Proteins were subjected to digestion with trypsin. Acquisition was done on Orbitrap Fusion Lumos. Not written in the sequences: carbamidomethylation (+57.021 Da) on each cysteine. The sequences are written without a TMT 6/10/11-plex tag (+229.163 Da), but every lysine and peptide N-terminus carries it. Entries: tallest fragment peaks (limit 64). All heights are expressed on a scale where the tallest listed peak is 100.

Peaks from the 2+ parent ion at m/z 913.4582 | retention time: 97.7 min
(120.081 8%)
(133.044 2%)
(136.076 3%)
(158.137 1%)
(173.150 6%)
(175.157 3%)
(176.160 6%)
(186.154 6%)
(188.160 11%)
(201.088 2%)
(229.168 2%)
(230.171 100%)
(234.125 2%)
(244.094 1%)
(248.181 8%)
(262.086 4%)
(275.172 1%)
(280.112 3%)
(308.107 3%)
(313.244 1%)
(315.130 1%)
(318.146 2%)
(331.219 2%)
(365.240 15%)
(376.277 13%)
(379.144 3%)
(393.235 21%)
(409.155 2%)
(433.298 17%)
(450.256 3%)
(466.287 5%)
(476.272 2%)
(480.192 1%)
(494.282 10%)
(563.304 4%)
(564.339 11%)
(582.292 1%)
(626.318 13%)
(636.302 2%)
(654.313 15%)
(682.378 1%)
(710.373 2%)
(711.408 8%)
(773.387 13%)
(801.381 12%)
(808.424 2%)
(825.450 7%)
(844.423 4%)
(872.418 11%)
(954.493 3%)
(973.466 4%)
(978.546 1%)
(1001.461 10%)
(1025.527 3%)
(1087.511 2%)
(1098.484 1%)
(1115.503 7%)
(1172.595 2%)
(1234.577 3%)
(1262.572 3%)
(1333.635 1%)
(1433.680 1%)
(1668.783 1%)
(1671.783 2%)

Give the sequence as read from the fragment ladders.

The neutral mass is 1824.902 Da for the 2+ precursor at m/z 913.4582.

The y series is read from the C-terminus and starts from water plus a proton (19.018):
y1 376.277: +357.259 = K(+229.16)
y2 433.298: +57.021 = G
y3 564.339: +131.041 = M
y4 711.408: +147.069 = F
y5 825.450: +114.042 = N
y6 954.493: +129.043 = E
y7 1025.527: +71.034 = A
y8 1172.595: +147.068 = F
y10 1433.680: +261.085 = tentatively C(+57.02) + T, or M(+15.99) + N, order unknown
Taking the last y ion from MH+ leaves 392.23 = Y with the terminal +229.16

The b-ion series, read from the N-terminus, with a start of 1.007 (one proton):
b1 393.235: +392.228 = Y with the terminal +229.16
b2 494.282: +101.047 = T
b3 654.313: +160.031 = C(+57.02)
b4 801.381: +147.068 = F
b5 872.418: +71.037 = A
b6 1001.461: +129.043 = E
b7 1115.503: +114.042 = N
b8 1262.572: +147.069 = F
MH+ - H2O - last b ion: 545.33 = an unresolved gap

The matched peptide is YTCFAENFMGK, calculated mass 1824.894 Da.

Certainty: 99%
Peak labels: imm(F) 120.081, imm(C(cam)) 133.044, imm(Y) 136.076, AE internal 201.088, cleaved tag 230.171, EN internal 244.094, TC internal 262.086, CF-28 internal 280.112, CF internal 308.107, AEN internal 315.130, a1 365.240, y1 376.277, CFA internal 379.144, b1 393.235, TCF internal 409.155, y2 433.298, a2 466.287, b2-18 476.272, TCFA internal 480.192, b2 494.282, y3 564.339, a3 626.318, b3-18 636.302, b3 654.313, y4 711.408, a4 773.387, b4 801.381, y5-17 808.424, y5 825.450, a5 844.423, b5 872.418, y6 954.493, a6 973.466, b6 1001.461, y7 1025.527, a7 1087.511, b7-17 1098.484, b7 1115.503, y8 1172.595, a8 1234.577, b8 1262.572, y10 1433.680